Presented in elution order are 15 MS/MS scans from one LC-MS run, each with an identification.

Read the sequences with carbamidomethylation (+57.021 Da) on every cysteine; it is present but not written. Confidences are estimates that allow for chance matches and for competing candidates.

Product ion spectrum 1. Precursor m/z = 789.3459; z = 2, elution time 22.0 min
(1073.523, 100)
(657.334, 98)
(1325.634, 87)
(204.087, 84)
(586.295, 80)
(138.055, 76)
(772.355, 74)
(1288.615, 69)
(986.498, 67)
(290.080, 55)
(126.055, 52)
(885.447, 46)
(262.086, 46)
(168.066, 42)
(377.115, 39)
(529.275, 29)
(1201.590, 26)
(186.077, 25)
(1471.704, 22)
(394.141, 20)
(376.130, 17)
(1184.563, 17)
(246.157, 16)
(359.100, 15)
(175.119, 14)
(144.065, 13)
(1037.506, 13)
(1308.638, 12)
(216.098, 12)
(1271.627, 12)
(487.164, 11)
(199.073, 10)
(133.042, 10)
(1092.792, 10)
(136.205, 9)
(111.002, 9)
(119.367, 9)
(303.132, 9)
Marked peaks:
| m/z | ion |
|---|---|
| 175.119 | y1 +R |
| 246.157 | y2 +A |
| 529.275 | y5 +PGE |
| 586.295 | y6 +G |
| 657.334 | y7 +A |
| 772.355 | y8 +D |
| 885.447 | y9 +L |
| 986.498 | y10 +T |
| 1073.523 | y11 +S |
| 1201.590 | y12 +Q |
| 1288.615 | y13 +S |
| 290.080 | b2 +CE |
| 377.115 | b3 +S |
| 1184.563 | y12-17 |
| 359.100 | b3-18 |
| 487.164 | b4-18 |
| 133.042 | a1 |
| 262.086 | a2 |
| 216.098 | int. SQ |
| 303.132 | int. SQS |
Candidates:
  CESQSTLDAGPGEAR (near certain)

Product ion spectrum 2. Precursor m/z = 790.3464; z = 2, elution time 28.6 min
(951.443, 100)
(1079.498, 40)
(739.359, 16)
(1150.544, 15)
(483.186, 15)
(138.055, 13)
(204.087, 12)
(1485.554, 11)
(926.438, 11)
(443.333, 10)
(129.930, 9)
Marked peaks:
| m/z | ion |
|---|---|
| 739.359 | y7 |
| 951.443 | y9 +PD |
| 1079.498 | y11 +GA |
| 1150.544 | y12 +A |
| 483.186 | b6-18 |
Candidates:
  EGEGGAGAPDSSSFSPK (very likely)

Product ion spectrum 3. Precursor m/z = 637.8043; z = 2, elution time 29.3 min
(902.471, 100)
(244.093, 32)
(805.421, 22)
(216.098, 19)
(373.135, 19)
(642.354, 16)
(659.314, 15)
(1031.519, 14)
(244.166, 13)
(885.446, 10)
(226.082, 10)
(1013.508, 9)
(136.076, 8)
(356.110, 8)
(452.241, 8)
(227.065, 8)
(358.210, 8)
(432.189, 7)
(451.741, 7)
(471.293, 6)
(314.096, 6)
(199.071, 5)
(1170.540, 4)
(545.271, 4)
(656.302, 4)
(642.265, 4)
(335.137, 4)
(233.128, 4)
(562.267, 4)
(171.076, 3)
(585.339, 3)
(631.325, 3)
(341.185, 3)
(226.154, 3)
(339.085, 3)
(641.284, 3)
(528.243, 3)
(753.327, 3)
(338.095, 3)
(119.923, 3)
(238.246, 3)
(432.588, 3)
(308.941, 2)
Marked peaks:
| m/z | ion |
|---|---|
| 244.166 | y2 +PK |
| 358.210 | y3 +N |
| 471.293 | y4 +L |
| 585.339 | y5 +N |
| 642.354 | y6 +G |
| 805.421 | y7 +Y |
| 902.471 | y8 +P |
| 451.741 | y8^2 |
| 1031.519 | y9 +E |
| 244.093 | b2 +NE |
| 373.135 | b3 +E |
| 226.154 | y2-18 |
| 341.185 | y3-17 |
| 885.446 | y8-17 |
| 1013.508 | y9-18 |
| 226.082 | b2-18 |
| 227.065 | b2-17 |
| 356.110 | b3-17 |
| 216.098 | a2 |
| 335.137 | int. YGN |
| 432.189 | int. PYGN |
| 545.271 | int. PYGNL |
| 659.314 | int. PYGNLN |
| 136.076 | imm Y |
Candidates:
  NEEPYGNLNPK (near certain)

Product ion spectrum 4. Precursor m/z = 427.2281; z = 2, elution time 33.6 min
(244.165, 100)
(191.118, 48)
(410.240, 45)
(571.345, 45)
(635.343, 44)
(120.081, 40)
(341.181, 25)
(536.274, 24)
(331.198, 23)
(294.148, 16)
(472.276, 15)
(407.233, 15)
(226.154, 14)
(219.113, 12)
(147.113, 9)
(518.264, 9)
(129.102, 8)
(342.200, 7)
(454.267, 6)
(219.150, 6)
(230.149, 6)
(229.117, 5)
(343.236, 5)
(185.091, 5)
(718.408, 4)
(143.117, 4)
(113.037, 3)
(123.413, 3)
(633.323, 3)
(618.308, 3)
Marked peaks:
| m/z | ion |
|---|---|
| 147.113 | y1 +K |
| 294.148 | y2 +M[Oxidation] |
| 407.233 | y3 +L |
| 536.274 | y4 +E |
| 635.343 | y5 +V |
| 219.113 | b2 +AF |
| 129.102 | y1-18 |
| 230.149 | y2-64 |
| 343.236 | y3-64 |
| 472.276 | y4-64 |
| 518.264 | y4-18 |
| 571.345 | y5-64 |
| 718.408 | y6-64 |
| 191.118 | a2 |
| 342.200 | int. VEL |
| 120.081 | imm F |
Candidates:
  AFVELM[Oxidation]K (near certain)

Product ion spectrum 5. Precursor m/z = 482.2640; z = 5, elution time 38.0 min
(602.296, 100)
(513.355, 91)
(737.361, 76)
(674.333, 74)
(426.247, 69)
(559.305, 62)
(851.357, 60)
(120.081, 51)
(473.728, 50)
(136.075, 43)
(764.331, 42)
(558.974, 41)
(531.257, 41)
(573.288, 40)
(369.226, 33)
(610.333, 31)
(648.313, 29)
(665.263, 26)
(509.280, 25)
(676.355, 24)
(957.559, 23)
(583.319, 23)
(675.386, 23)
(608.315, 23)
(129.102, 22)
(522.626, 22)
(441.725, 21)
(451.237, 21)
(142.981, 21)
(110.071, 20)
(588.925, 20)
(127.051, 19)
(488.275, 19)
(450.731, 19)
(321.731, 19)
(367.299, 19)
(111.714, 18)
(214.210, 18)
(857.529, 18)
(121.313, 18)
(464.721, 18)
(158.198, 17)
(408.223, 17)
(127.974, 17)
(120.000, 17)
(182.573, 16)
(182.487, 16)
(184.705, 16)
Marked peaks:
| m/z | ion |
|---|---|
| 513.355 | y4 |
| 957.559 | y8 |
| 583.319 | y10^2 +HA |
| 675.386 | y12^2 +AL |
| 531.257 | b5 |
| 602.296 | b6 +A |
| 129.102 | y1-18 |
| 110.071 | imm H |
Candidates:
  KAAMEALQSQALHATSQQPLRK (very likely)

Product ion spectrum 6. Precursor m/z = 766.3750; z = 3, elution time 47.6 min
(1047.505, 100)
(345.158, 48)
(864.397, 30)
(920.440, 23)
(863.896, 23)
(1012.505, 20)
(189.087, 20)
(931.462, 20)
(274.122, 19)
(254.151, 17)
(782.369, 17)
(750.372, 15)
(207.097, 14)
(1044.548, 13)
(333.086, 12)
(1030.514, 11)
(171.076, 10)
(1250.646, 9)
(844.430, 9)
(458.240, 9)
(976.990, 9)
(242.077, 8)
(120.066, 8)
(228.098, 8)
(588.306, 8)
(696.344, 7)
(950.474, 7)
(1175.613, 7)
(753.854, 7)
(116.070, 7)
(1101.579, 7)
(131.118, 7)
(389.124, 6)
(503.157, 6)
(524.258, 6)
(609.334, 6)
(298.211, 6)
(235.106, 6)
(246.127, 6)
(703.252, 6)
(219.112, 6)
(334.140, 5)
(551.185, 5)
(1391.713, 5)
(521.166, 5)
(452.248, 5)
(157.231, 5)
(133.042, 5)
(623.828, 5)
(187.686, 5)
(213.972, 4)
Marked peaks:
| m/z | ion |
|---|---|
| 750.372 | y8 |
| 1047.505 | y11 +PAE |
| 524.258 | y11^2 |
| 1175.613 | y12 +K |
| 588.306 | y12^2 |
| 696.344 | y14^2 +SE |
| 753.854 | y15^2 +D |
| 782.369 | y16^2 +G |
| 863.896 | y17^2 +Y |
| 920.440 | y18^2 +L |
| 976.990 | y19^2 +L |
| 1012.505 | y20^2 +A |
| 274.122 | b2 +LC |
| 345.158 | b3 +A |
| 458.240 | b4 +L |
| 246.127 | a2 |
| 171.076 | int. TS-18 |
| 189.087 | int. TS |
| 298.211 | int. ALL |
| 133.042 | imm C(cam) |
| 864.397 | y17^2 13C |
Candidates:
  LCALLYGDSEKPAESGGSVTSR (very likely)

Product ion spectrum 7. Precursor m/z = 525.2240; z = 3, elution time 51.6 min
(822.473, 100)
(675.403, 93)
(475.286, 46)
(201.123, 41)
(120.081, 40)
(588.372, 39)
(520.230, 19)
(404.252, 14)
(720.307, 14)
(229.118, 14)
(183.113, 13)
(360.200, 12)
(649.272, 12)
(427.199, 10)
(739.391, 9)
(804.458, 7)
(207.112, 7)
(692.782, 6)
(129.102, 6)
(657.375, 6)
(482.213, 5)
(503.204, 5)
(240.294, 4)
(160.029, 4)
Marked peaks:
| m/z | ion |
|---|---|
| 360.200 | y3 +ANR |
| 520.230 | y4 +C |
| 649.272 | y5 +E |
| 720.307 | y6 +A |
| 503.204 | y4-17 |
| 120.081 | imm F |
Candidates:
  FTFEEAEAECANR (very likely)
Further peaks fit a co-eluting peptide: EVFSIAGTVK, 2+, precursor 525.79. Ions: b2 229.118, y4 404.252, y5 475.286, y6 588.372, y7 675.403, y8 822.473

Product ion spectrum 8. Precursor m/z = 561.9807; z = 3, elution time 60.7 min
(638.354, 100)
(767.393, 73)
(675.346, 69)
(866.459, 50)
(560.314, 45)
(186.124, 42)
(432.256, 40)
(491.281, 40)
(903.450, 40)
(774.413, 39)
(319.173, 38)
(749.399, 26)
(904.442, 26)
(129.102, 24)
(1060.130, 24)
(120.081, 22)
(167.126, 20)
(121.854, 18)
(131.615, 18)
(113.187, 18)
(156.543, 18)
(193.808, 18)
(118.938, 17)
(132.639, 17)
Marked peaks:
| m/z | ion |
|---|---|
| 319.173 | y3 +SGR |
| 432.256 | y4 +L |
| 560.314 | y5 +Q |
| 675.346 | y6 +D |
| 774.413 | y7 +V |
| 903.450 | y8 +E |
Candidates:
  LKESLPIEVDQLSGR (very likely)
Further peaks fit a co-eluting peptide: NVQAEEM[Oxidation]VEFSSGLK, 3+, precursor 561.93. Ions: y5 491.281, y6 638.354, y7 767.393, y8 866.459

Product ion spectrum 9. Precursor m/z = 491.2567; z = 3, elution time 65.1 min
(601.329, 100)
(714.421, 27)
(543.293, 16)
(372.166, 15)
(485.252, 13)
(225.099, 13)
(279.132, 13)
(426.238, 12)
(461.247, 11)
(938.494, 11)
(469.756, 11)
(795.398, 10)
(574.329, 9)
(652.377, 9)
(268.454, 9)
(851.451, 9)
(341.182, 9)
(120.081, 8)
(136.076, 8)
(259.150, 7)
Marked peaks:
| m/z | ion |
|---|---|
| 601.329 | y5 |
| 714.421 | y6 +L |
| 426.238 | y7^2 +H |
| 938.494 | y8 +S |
| 469.756 | y8^2 |
| 543.293 | y9^2 +F |
| 461.247 | y8-17^2 |
| 485.252 | precursor-18^3 |
| 225.099 | int. SH |
| 372.166 | int. FSH |
| 120.081 | imm F |
Candidates:
  ESGLFSHLPLESR (very likely)

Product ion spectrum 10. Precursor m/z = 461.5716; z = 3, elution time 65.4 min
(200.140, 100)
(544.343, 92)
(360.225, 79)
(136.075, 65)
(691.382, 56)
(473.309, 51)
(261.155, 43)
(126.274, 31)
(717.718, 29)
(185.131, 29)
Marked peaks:
| m/z | ion |
|---|---|
| 261.155 | y2 +NK |
| 360.225 | y3 +V |
| 473.309 | y4 +I |
| 544.343 | y5 +A |
| 691.382 | y6 +M[Oxidation] |
| 200.140 | a2 |
| 185.131 | int. AI |
| 136.075 | imm Y |
Candidates:
  NLVDSYM[Oxidation]AIVNK (very likely)

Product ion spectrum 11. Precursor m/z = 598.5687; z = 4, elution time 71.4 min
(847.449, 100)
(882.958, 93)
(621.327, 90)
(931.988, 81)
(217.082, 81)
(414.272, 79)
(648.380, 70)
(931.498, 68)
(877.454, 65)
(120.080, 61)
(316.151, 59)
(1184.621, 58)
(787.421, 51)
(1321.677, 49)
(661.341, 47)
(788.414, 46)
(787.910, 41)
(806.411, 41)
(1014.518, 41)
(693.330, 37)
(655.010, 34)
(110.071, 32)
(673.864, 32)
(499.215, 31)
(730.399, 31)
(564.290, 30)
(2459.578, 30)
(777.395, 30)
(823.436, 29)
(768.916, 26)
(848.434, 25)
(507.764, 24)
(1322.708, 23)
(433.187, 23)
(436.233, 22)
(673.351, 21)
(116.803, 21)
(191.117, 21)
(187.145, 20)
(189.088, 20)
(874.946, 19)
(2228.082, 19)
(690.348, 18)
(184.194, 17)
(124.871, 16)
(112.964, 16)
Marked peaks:
| m/z | ion |
|---|---|
| 436.233 | y4 |
| 564.290 | y5 +Q |
| 693.330 | y6 +E |
| 806.411 | y7 +L |
| 877.454 | y8 +A |
| 1014.518 | y9 +H |
| 507.764 | y9^2 |
| 1184.621 | y11 +GL |
| 1321.677 | y12 +H |
| 661.341 | y12^2 |
| 847.449 | y16^2 |
| 882.958 | y17^2 +A |
| 931.498 | y18^2 +P |
| 621.327 | y18^3 |
| 655.010 | y19^3 +T |
| 217.082 | b2 +TD |
| 316.151 | b3 +V |
| 788.414 | y7-18 |
| 189.088 | a2 |
| 110.071 | imm H |
| 120.080 | imm F |
Candidates:
  TDVLTPAGTTIHGLHALEQGGFR (near certain)

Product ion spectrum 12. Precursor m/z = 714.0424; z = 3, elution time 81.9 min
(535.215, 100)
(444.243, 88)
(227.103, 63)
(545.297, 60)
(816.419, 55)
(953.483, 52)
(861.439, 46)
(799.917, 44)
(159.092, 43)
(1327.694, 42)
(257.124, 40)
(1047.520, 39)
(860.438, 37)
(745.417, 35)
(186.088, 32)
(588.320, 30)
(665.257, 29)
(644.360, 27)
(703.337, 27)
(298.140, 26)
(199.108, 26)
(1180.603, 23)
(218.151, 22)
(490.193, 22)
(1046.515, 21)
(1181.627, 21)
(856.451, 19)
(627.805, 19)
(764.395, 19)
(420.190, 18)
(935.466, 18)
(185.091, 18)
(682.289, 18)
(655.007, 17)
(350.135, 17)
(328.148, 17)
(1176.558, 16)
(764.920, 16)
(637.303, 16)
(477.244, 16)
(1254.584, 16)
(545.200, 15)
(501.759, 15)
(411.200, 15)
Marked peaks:
| m/z | ion |
|---|---|
| 588.320 | y5 |
| 703.337 | y6 +D |
| 816.419 | y7 +L |
| 953.483 | y8 +H |
| 477.244 | y8^2 |
| 1180.603 | y10 +NL |
| 1327.694 | y11 +F |
| 764.395 | y13^2 +TV |
| 799.917 | y14^2 +A |
| 856.451 | y15^2 +L |
| 935.466 | y8-18 |
| 411.200 | b5-18 |
Candidates:
  AAQSALATVFNLHLDQTPSR (very likely)

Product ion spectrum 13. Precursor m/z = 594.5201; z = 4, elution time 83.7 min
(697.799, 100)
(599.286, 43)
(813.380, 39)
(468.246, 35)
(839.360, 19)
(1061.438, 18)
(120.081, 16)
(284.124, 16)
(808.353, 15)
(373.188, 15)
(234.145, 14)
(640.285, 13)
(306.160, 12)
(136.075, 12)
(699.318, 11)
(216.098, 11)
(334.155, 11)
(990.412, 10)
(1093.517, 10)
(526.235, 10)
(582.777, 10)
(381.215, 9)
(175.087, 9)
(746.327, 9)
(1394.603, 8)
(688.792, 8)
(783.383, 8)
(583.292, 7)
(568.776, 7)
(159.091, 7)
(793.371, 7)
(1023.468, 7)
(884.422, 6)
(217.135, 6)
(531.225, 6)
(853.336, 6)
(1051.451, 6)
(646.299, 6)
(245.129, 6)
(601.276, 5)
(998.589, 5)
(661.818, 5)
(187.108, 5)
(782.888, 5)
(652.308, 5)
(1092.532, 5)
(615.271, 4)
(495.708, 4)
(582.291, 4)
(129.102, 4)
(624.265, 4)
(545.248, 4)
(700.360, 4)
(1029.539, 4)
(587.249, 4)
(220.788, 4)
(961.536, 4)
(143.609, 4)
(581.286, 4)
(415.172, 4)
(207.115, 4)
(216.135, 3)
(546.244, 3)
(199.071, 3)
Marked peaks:
| m/z | ion |
|---|---|
| 234.145 | y2 +SK |
| 381.215 | y3 +F |
| 468.246 | y4 +S |
| 599.286 | y5 +M |
| 813.380 | y7 +DV |
| 884.422 | y8 +A |
| 334.155 | b2 +FW |
| 808.353 | b6 |
| 1051.451 | b8 +WG |
| 526.235 | b8^2 |
| 582.777 | b9^2 +L |
| 640.285 | b10^2 +D |
| 1394.603 | b11 +D |
| 697.799 | b11^2 |
| 746.327 | b12^2 +P |
| 839.360 | b14^2 +AD |
| 129.102 | y1-18 |
| 216.135 | y2-18 |
| 581.286 | y5-18 |
| 688.792 | b11-18^2 |
| 306.160 | a2 |
| 284.124 | int. DPA |
| 120.081 | imm F |
| 159.091 | imm W |
Candidates:
  FWAHEHWGLDDPADVMSFSK (near certain)

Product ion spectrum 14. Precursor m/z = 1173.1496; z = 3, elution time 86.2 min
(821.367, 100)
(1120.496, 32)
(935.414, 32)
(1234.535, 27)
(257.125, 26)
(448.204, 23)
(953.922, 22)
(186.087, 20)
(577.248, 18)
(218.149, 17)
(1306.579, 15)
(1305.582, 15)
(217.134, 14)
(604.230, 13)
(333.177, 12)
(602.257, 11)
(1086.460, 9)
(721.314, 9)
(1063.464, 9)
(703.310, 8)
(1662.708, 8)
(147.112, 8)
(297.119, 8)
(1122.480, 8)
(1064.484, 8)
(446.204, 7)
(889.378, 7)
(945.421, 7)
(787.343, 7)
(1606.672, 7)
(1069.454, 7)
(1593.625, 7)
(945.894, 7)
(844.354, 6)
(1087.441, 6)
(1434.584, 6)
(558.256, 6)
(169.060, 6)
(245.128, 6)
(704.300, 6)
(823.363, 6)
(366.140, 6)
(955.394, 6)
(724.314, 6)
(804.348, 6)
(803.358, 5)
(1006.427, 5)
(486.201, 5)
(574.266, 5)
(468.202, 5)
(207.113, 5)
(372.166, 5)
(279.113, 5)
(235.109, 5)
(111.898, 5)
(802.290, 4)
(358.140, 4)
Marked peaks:
| m/z | ion |
|---|---|
| 147.112 | y1 +K |
| 218.149 | y2 +A |
| 333.177 | y3 +D |
| 448.204 | y4 +D |
| 577.248 | y5 +E |
| 724.314 | y6 +F |
| 821.367 | y7 +P |
| 935.414 | y8 +N |
| 468.202 | y8^2 |
| 1063.464 | y10 +GA |
| 1120.496 | y11 +G |
| 1234.535 | y12 +N |
| 1305.582 | y13 +A |
| 803.358 | y16^2 +GNE |
| 1662.708 | y17 +G |
| 953.922 | y19^2 +PF |
| 186.087 | b2 +GQ |
| 257.125 | b3 +A |
| 721.314 | b7 |
| 804.348 | y7-17 |
| 169.060 | b2-17 |
| 574.266 | b6-18 |
| 703.310 | b7-18 |
| 704.300 | b7-17 |
| 889.378 | b8-18 |
| 1593.625 | b15-18 |
| 207.113 | int. AY-28 |
| 217.134 | int. PF-28 |
| 235.109 | int. AY |
| 245.128 | int. PF |
| 602.257 | int. PFGGNE |
| 604.230 | int. PFEDD |
| 1306.579 | y13 13C |
Candidates:
  GQAYATEWSDDESGNPFGGNEANGGANPFEDDAK (near certain)

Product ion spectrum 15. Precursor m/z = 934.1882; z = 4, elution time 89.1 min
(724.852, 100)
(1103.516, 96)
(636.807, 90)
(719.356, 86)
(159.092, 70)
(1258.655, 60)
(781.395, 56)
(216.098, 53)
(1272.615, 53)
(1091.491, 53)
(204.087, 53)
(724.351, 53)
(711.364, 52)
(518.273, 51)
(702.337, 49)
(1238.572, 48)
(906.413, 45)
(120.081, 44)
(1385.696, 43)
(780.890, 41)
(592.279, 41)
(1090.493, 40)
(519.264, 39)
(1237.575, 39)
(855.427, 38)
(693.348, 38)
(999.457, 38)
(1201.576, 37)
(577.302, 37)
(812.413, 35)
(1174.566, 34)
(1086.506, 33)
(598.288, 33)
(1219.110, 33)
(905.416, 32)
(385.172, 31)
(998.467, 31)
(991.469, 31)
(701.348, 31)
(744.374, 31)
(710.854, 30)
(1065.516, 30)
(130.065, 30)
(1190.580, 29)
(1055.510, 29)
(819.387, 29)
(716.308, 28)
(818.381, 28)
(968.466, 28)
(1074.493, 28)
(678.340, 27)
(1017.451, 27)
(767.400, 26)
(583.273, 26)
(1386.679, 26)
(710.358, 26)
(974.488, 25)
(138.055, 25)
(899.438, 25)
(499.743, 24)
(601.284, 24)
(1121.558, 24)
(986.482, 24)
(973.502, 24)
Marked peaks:
| m/z | ion |
|---|---|
| 719.356 | y7 |
| 1103.516 | y11 |
| 1174.566 | y12 +A |
| 598.288 | b7 |
| 711.364 | b8 +L |
| 812.413 | b9 +T |
| 899.438 | b10 +S |
| 986.482 | b11 +S |
| 1201.576 | b13 +SQ |
| 1272.615 | b14 +A |
| 1385.696 | b15 +L |
| 701.348 | y7-18 |
| 702.337 | y7-17 |
| 1086.506 | y11-17 |
| 693.348 | b8-18 |
| 968.466 | b11-18 |
| 1055.510 | b12-18 |
| 385.172 | int. PDAT |
| 583.273 | int. PDATPT |
| 159.092 | imm W |
Candidates:
  SPSGPATLTSSSQALTETQTGQDWQAPDATPTLTNSS (very likely)

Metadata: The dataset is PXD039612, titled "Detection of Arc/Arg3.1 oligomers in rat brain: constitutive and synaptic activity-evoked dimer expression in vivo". Species: Rattus norvegicus. Cleavage enzyme: trypsin. Instrument = Orbitrap Exploris 480; fragmentation = HCD.